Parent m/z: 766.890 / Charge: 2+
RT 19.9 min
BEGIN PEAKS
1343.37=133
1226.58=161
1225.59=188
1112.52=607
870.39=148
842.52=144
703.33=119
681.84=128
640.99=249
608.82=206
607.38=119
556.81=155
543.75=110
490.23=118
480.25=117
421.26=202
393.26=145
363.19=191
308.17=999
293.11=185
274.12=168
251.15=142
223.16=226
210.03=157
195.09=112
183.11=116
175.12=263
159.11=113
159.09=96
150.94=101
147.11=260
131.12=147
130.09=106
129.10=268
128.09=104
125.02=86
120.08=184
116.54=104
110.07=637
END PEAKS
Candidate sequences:
1. LGHILEYNTETDK (prob. 0.99)
PTMs: none
Chemical formula: C67H105N17O24
Monoisotopic mass: 1531.7518 Da
Intensity explained: 58%
Backbone bonds with an ion: 6 of 12
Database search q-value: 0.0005
Peak labels:
- y1, 147.11
- y3, 363.19
- y7, 870.39
- y9, 1112.52
- y10, 1225.59
- y11++, 681.84
- b3, 308.17
- b4, 421.26
- y1-H2O, 129.10
- y1-NH3, 130.09
- a4, 393.26
- int. GH, 195.09
- int. HI-CO, 223.16
- int. HI, 251.15
- int. EY, 293.11
- H immonium, 110.07

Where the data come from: The peptides result from digestion with trypsin. Which instrument? Q Exactive.